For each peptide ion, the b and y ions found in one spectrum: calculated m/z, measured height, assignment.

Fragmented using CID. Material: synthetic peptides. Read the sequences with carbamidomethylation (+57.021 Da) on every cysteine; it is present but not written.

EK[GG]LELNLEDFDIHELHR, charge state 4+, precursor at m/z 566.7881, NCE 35
243.14	3 "b3 2+"
312.18	2 "y2"
346.19	1 "y5 2+"
356.19	2 "y8 3+"
394.53	1 "y9 3+"
402.73	10 "y6 2+"
421.22	5 "b6 2+"
425.26	3 "y3"
437.54	4 "y10 3+"
460.24	7 "y7 2+"
475.24	30 "y11 3+"
477.77	19 "b7 2+"
485.27	2 "b3"
513.25	24 "y12 3+"
533.78	21 "y8 2+"
542.29	9 "b8 2+"
550.95	13 "y13 3+"
554.30	4 "y4"
591.29	68 "y9 2+"
599.80	2 "b9 2+"
614.31	2 "b4"
631.65	4 "y15 3+"
655.81	100 "y10 2+"
691.36	3 "y5"
712.35	62 "y11 2+"
727.40	5 "b5"
730.85	2 "b11 2+"
769.37	13 "y12 2+"
825.92	4 "y13 2+"
841.44	10 "b6"
919.47	1 "y7"
954.53	2 "b7"

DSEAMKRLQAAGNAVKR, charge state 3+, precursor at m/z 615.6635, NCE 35
175.12	3 "y1"
203.07	3 "b2"
303.21	2 "y2"
322.70	2 "y6 2+"
332.11	5 "b3"
358.21	2 "y7 2+"
393.73	3 "y8 2+"
402.28	5 "y3"
403.15	9 "b4"
409.69	3 "b7 2+"
457.76	2 "y9 2+"
466.24	3 "b8 2+"
473.32	6 "y4"
514.30	5 "y10 2+"
530.27	8 "b9 2+"
534.19	5 "b5"
565.78	14 "b10 2+"
587.36	14 "y5"
592.35	36 "y11 2+"
601.30	6 "b11 2+"
629.81	2 "b12 2+"
644.38	27 "y6"
656.40	64 "y12 2+"
662.28	2 "b6"
686.84	3 "b13 2+"
715.42	23 "y7"
722.35	89 "b14 2+"
757.44	100 "y14 2+"
771.89	9 "b15 2+"
786.46	26 "y8"
818.38	3 "b7"
821.96	38 "y15 2+"
835.94	30 "b16 2+"
865.48	2 "y16 2+"
914.52	5 "y9"
931.47	3 "b8"
1027.60	3 "y10"
1059.53	2 "b9"

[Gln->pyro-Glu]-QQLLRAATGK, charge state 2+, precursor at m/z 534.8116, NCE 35
204.13	31 "y2"
240.10	28 "b2"
302.18	2 "y6 2+"
305.18	42 "y3"
311.69	5 "b5 2+"
347.21	2 "b6 2+"
353.18	57 "b3"
358.72	15 "y7 2+"
376.22	13 "y4"
382.72	6 "b7 2+"
415.27	25 "y8 2+"
433.25	3 "b8 2+"
447.26	33 "y5"
461.76	2 "b9 2+"
466.27	7 "b4"
479.30	2 "y9 2+"
603.36	59 "y6"
622.37	43 "b5"
693.40	28 "b6"
716.44	28 "y7"
764.44	100 "b7"
829.53	11 "y8"
865.49	86 "b8"
922.51	74 "b9"